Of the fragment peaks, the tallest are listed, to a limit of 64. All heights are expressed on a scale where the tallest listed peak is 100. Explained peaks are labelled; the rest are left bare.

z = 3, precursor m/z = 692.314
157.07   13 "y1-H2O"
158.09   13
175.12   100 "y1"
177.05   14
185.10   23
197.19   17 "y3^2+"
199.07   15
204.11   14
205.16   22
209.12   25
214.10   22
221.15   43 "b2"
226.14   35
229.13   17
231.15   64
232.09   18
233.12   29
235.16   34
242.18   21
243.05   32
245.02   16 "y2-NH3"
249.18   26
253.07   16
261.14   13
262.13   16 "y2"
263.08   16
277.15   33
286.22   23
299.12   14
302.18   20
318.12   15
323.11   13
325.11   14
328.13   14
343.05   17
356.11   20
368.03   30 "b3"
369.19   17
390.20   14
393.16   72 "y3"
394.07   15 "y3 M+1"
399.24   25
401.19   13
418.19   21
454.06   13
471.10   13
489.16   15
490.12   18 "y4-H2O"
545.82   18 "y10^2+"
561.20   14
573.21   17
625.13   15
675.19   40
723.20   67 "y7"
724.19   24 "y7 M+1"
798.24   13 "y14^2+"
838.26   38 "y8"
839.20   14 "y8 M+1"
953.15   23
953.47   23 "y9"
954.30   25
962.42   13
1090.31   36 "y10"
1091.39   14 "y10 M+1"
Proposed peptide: YGFIYVNKHDDGTGDMSR 0.99
Elemental formula: C90H131N25O30S
Matched intensity: 39%
Cleavages seen: 10 of 17
Protein: 6-phospho-beta-glucosidase BglA (bglA, Q46829)
Taxon: Escherichia coli
Neutral mass: 2073.920 Da
Residues whose order the peaks leave open: Y1-G2, Y5-K8, G12-D15

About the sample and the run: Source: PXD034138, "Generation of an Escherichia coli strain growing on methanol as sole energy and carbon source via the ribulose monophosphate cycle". Source organism: Escherichia coli. Sample conditions: material: cells. The digest was prepared with trypsin. Spectrometer: Orbitrap Fusion Lumos. Expect fragment mass errors of up to 0.5 m/z.